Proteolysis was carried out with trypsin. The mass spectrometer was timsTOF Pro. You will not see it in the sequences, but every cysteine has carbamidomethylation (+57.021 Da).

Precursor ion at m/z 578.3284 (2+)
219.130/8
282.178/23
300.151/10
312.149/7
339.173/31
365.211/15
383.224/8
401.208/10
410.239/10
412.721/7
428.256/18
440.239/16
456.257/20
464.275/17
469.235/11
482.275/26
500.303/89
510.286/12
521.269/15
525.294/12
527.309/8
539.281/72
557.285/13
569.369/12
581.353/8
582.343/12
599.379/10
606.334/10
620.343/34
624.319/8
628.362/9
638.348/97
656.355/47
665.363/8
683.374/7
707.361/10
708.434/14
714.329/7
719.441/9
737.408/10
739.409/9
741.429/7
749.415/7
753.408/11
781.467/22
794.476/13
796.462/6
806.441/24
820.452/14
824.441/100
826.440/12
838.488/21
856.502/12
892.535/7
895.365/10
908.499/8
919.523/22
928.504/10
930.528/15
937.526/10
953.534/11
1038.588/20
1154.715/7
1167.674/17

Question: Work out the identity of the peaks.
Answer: 219.130 [y2] | 282.178 [internal PAI] | 300.151 [b3] | 383.224 [internal PAIT] | 500.303 [y5] | 539.281 [b6-H2O] | 557.285 [b6] | 581.353 [y6-H2O] | 599.379 [y6] | 628.362 [a7] | 638.348 [b7-H2O] | 656.355 [b7] | 753.408 [b8] | 781.467 [y8-H2O] | 806.441 [b9-H2O] | 824.441 [b9] | 838.488 [y9-H2O] | 856.502 [y9] | 919.523 [b10-H2O] | 937.526 [b10] | 1038.588 [b11]

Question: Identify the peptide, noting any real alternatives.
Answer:
1) EAVGVTVPAITV	0.99

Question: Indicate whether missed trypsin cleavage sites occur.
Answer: None.

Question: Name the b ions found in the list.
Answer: b3, b6, b7, b8, b9, b10 and b11.

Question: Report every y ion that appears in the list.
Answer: y2, y5, y6 and y9.